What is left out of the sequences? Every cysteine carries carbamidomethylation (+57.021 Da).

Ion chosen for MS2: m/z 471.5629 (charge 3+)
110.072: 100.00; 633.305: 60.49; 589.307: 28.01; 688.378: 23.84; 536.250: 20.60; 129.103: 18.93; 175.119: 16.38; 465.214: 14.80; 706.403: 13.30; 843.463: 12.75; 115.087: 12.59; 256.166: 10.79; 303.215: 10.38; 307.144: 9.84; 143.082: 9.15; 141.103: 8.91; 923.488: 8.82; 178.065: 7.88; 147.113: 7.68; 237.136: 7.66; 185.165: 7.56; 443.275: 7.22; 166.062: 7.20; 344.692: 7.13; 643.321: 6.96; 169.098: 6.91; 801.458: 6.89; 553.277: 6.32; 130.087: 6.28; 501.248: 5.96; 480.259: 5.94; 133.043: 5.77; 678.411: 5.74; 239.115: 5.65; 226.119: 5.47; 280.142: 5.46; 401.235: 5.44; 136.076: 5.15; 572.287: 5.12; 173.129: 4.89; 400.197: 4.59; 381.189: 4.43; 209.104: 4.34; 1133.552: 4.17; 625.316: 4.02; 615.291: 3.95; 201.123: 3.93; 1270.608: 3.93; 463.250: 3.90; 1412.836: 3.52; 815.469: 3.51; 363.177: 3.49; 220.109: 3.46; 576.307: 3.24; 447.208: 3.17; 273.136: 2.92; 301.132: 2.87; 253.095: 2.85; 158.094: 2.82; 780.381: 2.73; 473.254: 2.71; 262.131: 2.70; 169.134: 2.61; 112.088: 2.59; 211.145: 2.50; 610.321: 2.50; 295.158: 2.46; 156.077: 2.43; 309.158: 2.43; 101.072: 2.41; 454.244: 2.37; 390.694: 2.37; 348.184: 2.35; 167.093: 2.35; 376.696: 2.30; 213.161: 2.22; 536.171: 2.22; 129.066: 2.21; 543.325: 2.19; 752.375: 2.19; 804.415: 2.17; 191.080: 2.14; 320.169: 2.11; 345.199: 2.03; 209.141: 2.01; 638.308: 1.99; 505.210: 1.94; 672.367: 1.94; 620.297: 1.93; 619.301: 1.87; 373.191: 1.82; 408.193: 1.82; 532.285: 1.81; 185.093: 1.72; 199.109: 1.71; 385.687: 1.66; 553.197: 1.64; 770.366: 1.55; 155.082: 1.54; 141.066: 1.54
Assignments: y1 at 147.113; y2 at 307.144; y3 at 408.193; y4 at 465.214; y5 at 536.250; y6 at 633.305; y7 at 770.366; y7++ at 385.687; y10 at 1133.552; y11 at 1270.608; b2 at 143.082; b3 at 280.142; b4 at 381.189; b5 at 480.259; b6 at 643.321; b7 at 780.381; b7++ at 390.694; y1-H2O at 129.103; y1-NH3 at 130.087; y4-H2O at 447.208; y6-H2O at 615.291; b3-H2O at 262.131; b4-H2O at 363.177; b6-H2O at 625.316; a2 at 115.087; int(AG-CO) at 101.072; int(AG) at 129.066; int(PA-CO) at 141.103; int(PA) at 169.098; int(TV-CO) at 173.129; int(TV) at 201.123; int(AH) at 209.104; int(PAG) at 226.119; int(HT) at 239.115; int(YH-CO) at 273.136; int(YH) at 301.132; int(VYH) at 400.197; int(HTVY) at 501.248; imm(H) at 110.072; imm(C(cam)) at 133.043; imm(Y) at 136.076
Assignment: AAHTVYHPAGTCK
Chance of being right: 99%
Molecular formula: C61H93N19O18S; Monoisotopic mass: 1411.6667 Da; Error: +0.1 ppm; Intensity explained: 57%; Precursor neutral mass: 1411.667 Da; Residues the ladder does not order: none

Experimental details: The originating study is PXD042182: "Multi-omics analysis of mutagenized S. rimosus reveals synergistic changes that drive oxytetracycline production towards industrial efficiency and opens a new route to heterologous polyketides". The sample analysed here came from Streptomyces rimosus subsp. rimosus. The sample: material: cells. Peptides were produced with trypsin as the protease. The spectra were recorded on Q Exactive HF. Charge deconvolution was applied to those fragments whose charge was readable.